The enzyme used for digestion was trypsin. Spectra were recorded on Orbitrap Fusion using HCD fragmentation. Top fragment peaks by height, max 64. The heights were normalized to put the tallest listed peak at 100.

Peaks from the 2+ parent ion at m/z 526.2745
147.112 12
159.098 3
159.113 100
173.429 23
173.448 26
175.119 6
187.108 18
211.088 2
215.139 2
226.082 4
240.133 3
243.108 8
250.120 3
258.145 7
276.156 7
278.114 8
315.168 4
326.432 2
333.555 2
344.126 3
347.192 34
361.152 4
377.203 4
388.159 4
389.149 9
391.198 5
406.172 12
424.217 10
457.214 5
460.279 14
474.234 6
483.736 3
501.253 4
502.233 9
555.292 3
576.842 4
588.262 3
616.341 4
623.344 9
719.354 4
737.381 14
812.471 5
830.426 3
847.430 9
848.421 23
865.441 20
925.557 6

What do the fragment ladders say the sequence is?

At charge 2+, a precursor m/z of 526.2745 gives a neutral mass of 1050.534 Da.

Beginning at water plus a proton (19.018), read the y ions from the C-terminus:
y1 147.112: +128.094 = K
y2 276.156: +129.044 = E
y3 347.192: +71.036 = A
y4 460.279: +113.087 = L/I
y5 623.344: +163.065 = Y
y6 737.381: +114.037 = N
y7 865.441: +128.060 = Q
Taking the last y ion from MH+ leaves 186.10 = tentatively S + V, order unknown

The b series is read from the N-terminus and starts from a proton (1.007):
b2 187.108: +186.101 = tentatively S + V, order unknown
b3 315.168: +128.060 = Q

The steps fix [186.101 Da]QNYLAEK, where a mass stands for residues that they leave open. L = Leu or Ile.

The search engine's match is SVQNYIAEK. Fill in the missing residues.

Gap 186.101 -> SV (186.100)
Peptide mass: 1050.535 Da (calculated).

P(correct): 99%
Identified fragments:
147.112,y1
159.113,a2
187.108,b2
243.108,internal QN
250.120,internal NY-CO
258.145,y2-H2O
276.156,y2
278.114,internal NY
315.168,b3
347.192,y3
391.198,internal NYI
406.172,internal QNY
424.217,y7-H2O++
460.279,y4
623.344,y5
737.381,y6
847.430,y7-H2O
848.421,y7-NH3
865.441,y7